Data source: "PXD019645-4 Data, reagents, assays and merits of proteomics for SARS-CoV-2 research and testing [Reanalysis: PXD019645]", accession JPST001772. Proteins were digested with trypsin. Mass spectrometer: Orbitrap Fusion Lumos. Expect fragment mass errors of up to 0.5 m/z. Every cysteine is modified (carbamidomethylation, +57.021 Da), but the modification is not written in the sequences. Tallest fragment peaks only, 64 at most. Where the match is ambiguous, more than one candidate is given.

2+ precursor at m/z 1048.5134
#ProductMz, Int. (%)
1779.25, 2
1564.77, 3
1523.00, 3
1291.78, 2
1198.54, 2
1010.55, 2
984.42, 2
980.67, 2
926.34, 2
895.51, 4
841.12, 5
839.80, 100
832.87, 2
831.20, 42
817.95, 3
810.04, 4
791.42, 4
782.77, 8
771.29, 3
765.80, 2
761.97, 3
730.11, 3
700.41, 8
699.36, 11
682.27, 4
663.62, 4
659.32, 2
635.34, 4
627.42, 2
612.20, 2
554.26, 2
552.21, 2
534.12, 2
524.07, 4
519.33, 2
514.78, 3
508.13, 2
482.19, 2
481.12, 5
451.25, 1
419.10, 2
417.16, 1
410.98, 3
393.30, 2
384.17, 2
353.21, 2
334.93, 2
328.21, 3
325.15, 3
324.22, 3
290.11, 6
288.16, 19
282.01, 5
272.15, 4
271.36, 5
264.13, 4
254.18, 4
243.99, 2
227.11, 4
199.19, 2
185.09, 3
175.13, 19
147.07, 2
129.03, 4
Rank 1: ECEPPSAGAAVTARPGQEIR 99%
Modified residues: only the fixed ones
Formula: C86H142N28O31S
Calculated monoisotopic mass: 2095.0117 Da
Matched intensity: 50%
Fragment ions: y1 (175.13) | y2 (288.16) | b2 (290.11) | b3 (419.10) | y12++ (635.34) | y13++ (663.62) | b6-H2O (682.27) | y6 (699.36) | b7 (771.29) | y16-NH3++ (782.77) | y16++ (791.42) | y17++ (839.80)